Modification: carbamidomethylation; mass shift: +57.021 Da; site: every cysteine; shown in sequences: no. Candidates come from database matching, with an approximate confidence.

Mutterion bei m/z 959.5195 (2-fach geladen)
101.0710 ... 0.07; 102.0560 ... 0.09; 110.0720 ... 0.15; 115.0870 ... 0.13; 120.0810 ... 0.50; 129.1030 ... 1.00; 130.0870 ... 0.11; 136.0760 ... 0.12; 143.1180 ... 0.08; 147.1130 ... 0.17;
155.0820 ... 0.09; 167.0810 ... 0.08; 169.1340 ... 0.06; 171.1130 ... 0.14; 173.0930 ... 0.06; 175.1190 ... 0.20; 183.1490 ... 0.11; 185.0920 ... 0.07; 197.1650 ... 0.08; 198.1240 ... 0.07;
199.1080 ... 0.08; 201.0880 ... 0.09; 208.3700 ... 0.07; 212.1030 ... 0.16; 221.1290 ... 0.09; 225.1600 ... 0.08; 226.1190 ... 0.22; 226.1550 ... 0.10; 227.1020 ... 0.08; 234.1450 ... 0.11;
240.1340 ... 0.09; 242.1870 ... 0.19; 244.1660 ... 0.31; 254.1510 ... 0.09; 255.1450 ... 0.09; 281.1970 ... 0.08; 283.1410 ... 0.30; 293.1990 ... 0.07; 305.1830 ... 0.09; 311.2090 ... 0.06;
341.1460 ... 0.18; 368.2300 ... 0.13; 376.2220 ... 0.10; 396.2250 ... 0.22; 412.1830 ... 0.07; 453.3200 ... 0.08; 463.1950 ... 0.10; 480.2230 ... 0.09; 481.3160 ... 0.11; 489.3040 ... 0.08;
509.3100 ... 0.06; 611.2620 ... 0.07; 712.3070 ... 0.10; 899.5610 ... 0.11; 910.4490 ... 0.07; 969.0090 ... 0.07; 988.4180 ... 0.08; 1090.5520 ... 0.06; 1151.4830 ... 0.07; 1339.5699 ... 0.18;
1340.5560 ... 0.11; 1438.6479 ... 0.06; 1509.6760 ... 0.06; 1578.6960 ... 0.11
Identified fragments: {"y1 +K": 147.1130, "y2 +S": 234.1450, "y3 +A": 305.1830, "y4 +A": 376.2220, "y5 +L": 489.3040, "y9": 899.5610, "y1-H2O": 129.1030, "y1-NH3": 130.0870, "immonium Q": 101.0710, "immonium Y": 136.0760}
Leading candidate: YKPQDATTNPSLILAASK (90%)
Formula: C85H140N22O28 | Calculated monoisotopic mass: 1917.0207 Da | Precursor mass error: +1.9 ppm | Intensity explained: 24% | Bonds covered: 6 of 17 | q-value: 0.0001 | Protein's organism: Neurospora crassa

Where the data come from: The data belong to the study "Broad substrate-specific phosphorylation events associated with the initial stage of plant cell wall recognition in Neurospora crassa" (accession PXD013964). The sample was taken from Neurospora crassa. The peptides result from digestion with trypsin. Mass spectrometer: Q Exactive.